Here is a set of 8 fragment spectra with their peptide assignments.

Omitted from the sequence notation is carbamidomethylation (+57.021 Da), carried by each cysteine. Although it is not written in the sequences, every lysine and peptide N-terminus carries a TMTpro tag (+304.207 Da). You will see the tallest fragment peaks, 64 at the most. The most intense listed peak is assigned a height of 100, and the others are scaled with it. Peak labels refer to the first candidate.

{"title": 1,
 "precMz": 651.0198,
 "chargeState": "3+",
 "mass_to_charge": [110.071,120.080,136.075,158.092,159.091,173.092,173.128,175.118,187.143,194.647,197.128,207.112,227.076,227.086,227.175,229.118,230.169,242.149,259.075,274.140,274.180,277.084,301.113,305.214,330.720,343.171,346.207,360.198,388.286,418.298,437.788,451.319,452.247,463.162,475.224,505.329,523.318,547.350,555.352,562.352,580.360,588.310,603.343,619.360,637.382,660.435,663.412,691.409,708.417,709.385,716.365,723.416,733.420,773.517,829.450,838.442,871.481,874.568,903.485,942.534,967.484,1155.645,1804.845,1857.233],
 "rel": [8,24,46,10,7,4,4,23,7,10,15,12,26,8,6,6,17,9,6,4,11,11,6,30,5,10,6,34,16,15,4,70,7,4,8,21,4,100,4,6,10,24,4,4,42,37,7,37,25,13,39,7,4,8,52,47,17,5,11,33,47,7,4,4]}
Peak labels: Imm-Y at 136.075, Imm-W at 159.091, whole tag at 305.214, b(1) at 418.298, y(1) at 451.319, internal WM(ox)E at 463.162, b(2) at 505.329, y(2)-H2O at 562.352, y(2) at 580.360, y(3) at 637.382, a(3) at 663.412, b(3) at 691.409, y(4) at 708.417, b(4) at 838.442, y(5) at 871.481, b(5)-CH4SO at 903.485, b(5) at 967.484
Best candidate: ISWM(ox)EIYAGEK (99%)
Mods: oxidation on M4; Measured neutral mass: 1950.038 Da; Order not fixed by the main ion series: none

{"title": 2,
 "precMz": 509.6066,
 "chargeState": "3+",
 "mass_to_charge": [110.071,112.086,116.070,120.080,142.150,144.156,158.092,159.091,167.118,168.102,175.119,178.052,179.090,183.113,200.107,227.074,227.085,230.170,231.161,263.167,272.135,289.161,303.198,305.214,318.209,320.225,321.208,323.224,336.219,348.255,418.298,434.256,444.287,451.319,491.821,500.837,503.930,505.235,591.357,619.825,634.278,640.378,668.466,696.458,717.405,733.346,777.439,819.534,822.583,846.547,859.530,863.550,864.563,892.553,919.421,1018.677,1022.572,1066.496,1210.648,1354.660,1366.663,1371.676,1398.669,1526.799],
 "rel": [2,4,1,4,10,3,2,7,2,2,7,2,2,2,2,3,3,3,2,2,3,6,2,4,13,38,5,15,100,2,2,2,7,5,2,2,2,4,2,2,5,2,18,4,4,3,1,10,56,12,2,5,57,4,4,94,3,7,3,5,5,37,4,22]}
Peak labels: Imm-R-NH3 at 112.086, Imm-F at 120.080, y(1)-NH3 at 158.092, Imm-W at 159.091, y(1) at 175.119, b(1)^2+ at 231.161, y(2)-NH3 at 272.135, y(2) at 289.161, whole tag at 305.214, precursor-NH3^3+ at 503.930, y(4) at 505.235, b(2)-NH3 at 591.357, b(7)^2+ at 619.825, y(5) at 634.278, y(6) at 733.346, b(3)-NH3 at 777.439, y(7) at 919.421, b(5) at 1022.572, y(8) at 1066.496, precursor at 1526.799
Best candidate: RFWVESENR (90%)
Mods: only the fixed ones; Measured neutral mass: 1525.798 Da; Order not fixed by the main ion series: S6-E7

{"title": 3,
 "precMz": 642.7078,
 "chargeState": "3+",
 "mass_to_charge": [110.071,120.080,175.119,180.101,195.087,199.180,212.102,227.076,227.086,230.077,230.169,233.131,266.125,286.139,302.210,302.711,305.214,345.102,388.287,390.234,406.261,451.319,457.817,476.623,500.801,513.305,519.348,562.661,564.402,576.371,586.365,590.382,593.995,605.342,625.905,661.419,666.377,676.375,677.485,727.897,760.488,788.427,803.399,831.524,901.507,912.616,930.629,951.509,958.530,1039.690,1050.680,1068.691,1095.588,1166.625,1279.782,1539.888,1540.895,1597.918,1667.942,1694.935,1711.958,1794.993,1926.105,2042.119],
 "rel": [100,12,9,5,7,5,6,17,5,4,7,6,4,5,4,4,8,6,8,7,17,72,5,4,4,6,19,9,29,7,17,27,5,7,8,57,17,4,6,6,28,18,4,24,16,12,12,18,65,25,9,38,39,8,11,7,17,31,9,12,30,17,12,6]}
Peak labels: Imm-H at 110.071, y(1) at 175.119, internal HG at 195.087, internal DN at 230.077, internal AHG at 266.125, whole tag at 305.214, b(1) at 406.261, b(8)^2+ at 513.305, b(2) at 519.348, y(5) at 586.365, b(3) at 590.382, b(4) at 661.419, b(12)^2+ at 727.897, b(5) at 760.488, y(7) at 788.427, b(6) at 831.524, y(8) at 901.507, y(9) at 958.530, y(10) at 1095.588, y(11) at 1166.625, precursor at 1926.105
Best candidate: TLAAVAHGLSDNLIAR (99%)
Mods: only the fixed ones; Measured neutral mass: 1925.102 Da; Order not fixed by the main ion series: S10-D11, L13-A15

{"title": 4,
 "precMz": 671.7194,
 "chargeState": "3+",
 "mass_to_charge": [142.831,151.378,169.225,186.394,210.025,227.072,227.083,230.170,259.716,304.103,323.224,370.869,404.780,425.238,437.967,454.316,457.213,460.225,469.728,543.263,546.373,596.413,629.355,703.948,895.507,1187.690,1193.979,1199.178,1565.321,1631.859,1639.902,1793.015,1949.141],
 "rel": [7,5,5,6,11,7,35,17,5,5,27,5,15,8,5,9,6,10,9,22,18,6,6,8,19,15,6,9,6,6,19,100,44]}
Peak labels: b(2)^2+ at 404.780, b(3)^2+ at 454.316, y(4) at 460.225, y(5)-CH4SO at 543.263, b(5)^2+ at 546.373, b(8)^2+ at 703.948
Best candidate: KAVALLSDM(ox)NNGR (90%)
Mods: oxidation on M9; Measured neutral mass: 2012.136 Da; Order not fixed by the main ion series: K1-A2, A4-L5, L6-D8, N10-R13

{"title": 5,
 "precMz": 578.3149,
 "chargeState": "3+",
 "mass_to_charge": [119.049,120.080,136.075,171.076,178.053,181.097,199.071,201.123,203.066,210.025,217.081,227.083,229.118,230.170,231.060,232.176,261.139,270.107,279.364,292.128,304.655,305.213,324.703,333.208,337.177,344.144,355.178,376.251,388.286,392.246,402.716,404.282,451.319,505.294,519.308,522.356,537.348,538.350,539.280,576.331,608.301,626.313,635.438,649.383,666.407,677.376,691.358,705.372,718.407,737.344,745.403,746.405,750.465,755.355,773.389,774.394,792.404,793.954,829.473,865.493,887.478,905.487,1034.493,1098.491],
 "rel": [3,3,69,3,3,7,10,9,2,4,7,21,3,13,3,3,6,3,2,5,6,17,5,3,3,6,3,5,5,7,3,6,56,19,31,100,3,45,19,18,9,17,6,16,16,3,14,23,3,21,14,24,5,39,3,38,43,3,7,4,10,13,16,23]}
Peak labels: whole tag at 305.213, internal LDD at 344.144, b(1) at 392.246, y(1) at 451.319, y(2) at 522.356, b(2) at 539.280, b(3)-H2O at 608.301, b(3) at 626.313, y(3) at 635.438, b(4)-CH4SO at 691.358, b(4)-H2O at 737.344, y(4) at 750.465, b(4) at 755.355, y(5) at 865.493, b(7)-CH4SO at 1034.493, b(7) at 1098.491
Best candidate: SM(ox)SELDDIAK (99%)
Mods: oxidation on M2; Measured neutral mass: 1731.923 Da; Order not fixed by the main ion series: none

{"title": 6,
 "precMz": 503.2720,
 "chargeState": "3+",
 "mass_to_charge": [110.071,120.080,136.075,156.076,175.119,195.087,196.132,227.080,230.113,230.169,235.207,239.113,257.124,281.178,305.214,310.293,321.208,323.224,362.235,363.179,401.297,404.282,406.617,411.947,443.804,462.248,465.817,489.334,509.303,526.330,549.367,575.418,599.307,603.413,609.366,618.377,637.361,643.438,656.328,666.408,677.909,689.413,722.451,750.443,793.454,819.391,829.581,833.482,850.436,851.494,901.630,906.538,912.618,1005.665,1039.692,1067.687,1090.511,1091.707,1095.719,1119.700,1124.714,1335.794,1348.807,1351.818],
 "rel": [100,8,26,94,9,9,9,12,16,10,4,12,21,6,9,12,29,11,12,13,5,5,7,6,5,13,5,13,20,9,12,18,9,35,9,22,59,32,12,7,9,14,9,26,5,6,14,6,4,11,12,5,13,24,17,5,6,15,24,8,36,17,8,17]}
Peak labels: Imm-H at 110.071, Imm-Y at 136.075, y(1) at 175.119, whole tag at 305.214, y(3) at 363.179, y(4) at 462.248, b(2) at 489.334, y(5) at 599.307, b(3) at 618.377, y(6) at 656.328, b(4) at 689.413, y(7) at 819.391, y(10) at 1090.511
Best candidate: LAEAYGHVGMR (99%)
Mods: only the fixed ones; Measured neutral mass: 1506.794 Da; Order not fixed by the main ion series: G9-M10

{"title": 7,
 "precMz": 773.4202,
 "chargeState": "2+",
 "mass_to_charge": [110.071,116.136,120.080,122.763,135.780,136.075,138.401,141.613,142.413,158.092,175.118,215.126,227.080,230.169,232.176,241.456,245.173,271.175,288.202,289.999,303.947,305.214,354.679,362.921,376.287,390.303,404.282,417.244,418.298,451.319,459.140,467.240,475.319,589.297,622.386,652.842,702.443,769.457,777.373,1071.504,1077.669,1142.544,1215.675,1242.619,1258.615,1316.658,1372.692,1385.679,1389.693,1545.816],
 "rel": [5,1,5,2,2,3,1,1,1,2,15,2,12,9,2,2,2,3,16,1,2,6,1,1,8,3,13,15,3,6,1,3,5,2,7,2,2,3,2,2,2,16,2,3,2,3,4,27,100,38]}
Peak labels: Imm-F at 120.080, y(1)-NH3 at 158.092, y(1) at 175.118, y(2)-NH3 at 271.175, y(2) at 288.202, whole tag at 305.214, a(1) at 376.287, b(1) at 404.282, y(3) at 417.244, b(2) at 475.319, y(5) at 589.297, b(3) at 622.386, b(4) at 769.457, y(7) at 777.373, y(9) at 1071.504, y(10) at 1142.544, b(9) at 1258.615, precursor at 1545.816
Best candidate: VAFFSTGDELR (90%)
Mods: only the fixed ones; Measured neutral mass: 1544.826 Da; Order not fixed by the main ion series: S5-T6, G7-D8

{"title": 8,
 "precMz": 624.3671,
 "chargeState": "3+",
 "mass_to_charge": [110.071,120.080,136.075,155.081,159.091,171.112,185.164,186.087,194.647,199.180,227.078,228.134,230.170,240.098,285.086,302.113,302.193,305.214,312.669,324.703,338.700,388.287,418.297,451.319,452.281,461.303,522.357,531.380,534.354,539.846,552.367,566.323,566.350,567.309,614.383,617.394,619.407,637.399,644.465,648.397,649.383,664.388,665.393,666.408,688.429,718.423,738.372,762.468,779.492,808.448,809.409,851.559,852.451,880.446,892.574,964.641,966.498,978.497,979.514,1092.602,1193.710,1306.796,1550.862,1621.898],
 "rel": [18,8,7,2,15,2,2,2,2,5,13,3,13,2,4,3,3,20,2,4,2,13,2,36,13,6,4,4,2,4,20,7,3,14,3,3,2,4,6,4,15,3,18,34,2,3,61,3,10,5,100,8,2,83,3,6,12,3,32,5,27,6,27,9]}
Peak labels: Imm-F at 120.080, internal AV at 171.112, internal NA at 186.087, internal LN at 228.134, whole tag at 305.214, y(3)-H2O^2+ at 324.703, y(1) at 451.319, b(1) at 452.281, y(2)-H2O at 534.354, y(2) at 552.367, b(2) at 567.309, y(3)-H2O at 648.397, y(3)-NH3 at 649.383, y(3) at 666.408, b(4) at 738.372, y(4)-NH3 at 762.468, y(4) at 779.492, b(5) at 809.409, a(6) at 852.451, b(6) at 880.446, y(5) at 892.574, b(7) at 979.514, b(8) at 1092.602
Best candidate: FDGNAAVLLNTK (99%)
Mods: only the fixed ones; Measured neutral mass: 1870.079 Da; Order not fixed by the main ion series: G3-N4

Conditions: Digestion was done with trypsin. MS instrument: Orbitrap Exploris 480. Note that fragments of known charge are reported as if singly charged.